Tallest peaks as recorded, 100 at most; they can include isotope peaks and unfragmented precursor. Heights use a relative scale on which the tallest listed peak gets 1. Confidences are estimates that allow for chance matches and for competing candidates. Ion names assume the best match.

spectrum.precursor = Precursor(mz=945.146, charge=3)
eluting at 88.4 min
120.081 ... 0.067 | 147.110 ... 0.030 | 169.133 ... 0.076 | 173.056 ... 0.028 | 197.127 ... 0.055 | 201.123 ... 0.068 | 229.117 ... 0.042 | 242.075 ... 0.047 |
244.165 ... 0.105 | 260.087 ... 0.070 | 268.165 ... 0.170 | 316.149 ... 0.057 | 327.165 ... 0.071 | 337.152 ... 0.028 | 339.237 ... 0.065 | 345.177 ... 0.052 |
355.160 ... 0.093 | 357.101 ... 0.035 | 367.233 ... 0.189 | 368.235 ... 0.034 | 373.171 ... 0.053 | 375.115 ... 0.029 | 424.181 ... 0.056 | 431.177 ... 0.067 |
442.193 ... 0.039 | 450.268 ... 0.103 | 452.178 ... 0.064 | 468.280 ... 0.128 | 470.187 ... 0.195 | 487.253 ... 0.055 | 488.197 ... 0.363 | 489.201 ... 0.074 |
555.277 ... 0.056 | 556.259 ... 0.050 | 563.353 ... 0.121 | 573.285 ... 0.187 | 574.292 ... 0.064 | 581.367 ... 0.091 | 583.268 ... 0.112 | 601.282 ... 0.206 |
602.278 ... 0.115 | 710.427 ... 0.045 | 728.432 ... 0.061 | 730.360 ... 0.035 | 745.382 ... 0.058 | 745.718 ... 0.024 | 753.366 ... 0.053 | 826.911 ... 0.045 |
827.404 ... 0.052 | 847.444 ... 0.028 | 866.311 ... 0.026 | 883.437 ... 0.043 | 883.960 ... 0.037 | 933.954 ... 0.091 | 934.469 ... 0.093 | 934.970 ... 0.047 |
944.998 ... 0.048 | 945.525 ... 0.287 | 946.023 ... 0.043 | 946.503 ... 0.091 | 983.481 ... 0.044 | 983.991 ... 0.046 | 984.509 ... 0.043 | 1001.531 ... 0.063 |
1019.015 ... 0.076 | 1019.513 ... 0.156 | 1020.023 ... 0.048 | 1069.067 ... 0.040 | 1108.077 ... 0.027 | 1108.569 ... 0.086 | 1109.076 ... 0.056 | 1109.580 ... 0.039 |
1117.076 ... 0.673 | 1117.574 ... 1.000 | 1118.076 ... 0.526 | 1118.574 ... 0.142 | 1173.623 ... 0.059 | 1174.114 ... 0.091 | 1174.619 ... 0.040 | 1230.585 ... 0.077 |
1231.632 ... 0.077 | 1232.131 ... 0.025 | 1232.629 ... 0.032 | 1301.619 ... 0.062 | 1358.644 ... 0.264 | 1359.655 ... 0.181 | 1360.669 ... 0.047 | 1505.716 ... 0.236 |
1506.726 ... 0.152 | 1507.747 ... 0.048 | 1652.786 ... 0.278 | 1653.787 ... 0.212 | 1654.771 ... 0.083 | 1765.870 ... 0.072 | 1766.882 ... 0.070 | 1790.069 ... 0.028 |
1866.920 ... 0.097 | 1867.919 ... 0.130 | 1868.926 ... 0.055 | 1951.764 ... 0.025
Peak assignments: 120.081 F immonium | 147.110 y1+ | 169.133 internal PV-CO | 173.056 b2+ | 197.127 internal PV | 201.123 internal SL | 229.117 internal LD | 242.075 b3-H2O+ | 244.165 y2+ | 260.087 b3+ | 268.165 internal PVA | 316.149 internal N(+0.98)SL | 345.177 a4+ | 355.160 b4-H2O+ | 367.233 internal PVAV | 368.235 internal PVAV isotope | 373.171 b4+ | 431.177 internal N(+0.98)SLD | 468.280 internal PVAVT | 470.187 b5-H2O+ | 487.253 y4+ | 488.197 b5+ | 489.201 b5+ isotope | 573.285 a6+ | 574.292 a6+ isotope | 581.367 internal PVAVTI | 583.268 b6-H2O+ | 601.282 b6+ | 730.360 y6+ | 753.366 y14++ | 826.911 y15++ | 883.437 y16++ | 933.954 y17++ | 983.481 y18++ | 983.991 y18++ isotope | 984.509 y9-NH3+ | 1001.531 y9+ | 1019.015 y19++ | 1019.513 y19++ isotope | 1020.023 y19++ 2nd isotope | 1108.077 b22-NH3++ | 1108.569 y21-NH3++ | 1109.076 y21-NH3++ isotope | 1109.580 y21-NH3++ 2nd isotope | 1117.076 y21++ | 1117.574 y21++ isotope | 1118.076 y21++ 2nd isotope | 1118.574 y21++ 3rd isotope | 1173.623 y22++ | 1230.585 y11+ | 1301.619 y12+ | 1358.644 y13+ | 1359.655 y13+ isotope | 1360.669 y13+ 2nd isotope | 1505.716 y14+ | 1506.726 y14+ isotope | 1652.786 y15+ | 1653.787 y15+ isotope | 1765.870 y16+ | 1766.882 y16+ isotope | 1866.920 y17+ | 1867.919 y17+ isotope | 1868.926 y17+ 2nd isotope
Suggested sequence: GN(+0.98)SLDIPVAVTIFFGANDSALKDENPK (confident, 99%)
Chemical formula: C126H197N31O43; Calculated monoisotopic mass: 2832.4182 Da; Explained intensity: 78%

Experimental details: The sample comes from Homo sapiens. The proteins had been digested by trypsin. Fragmentation = HCD.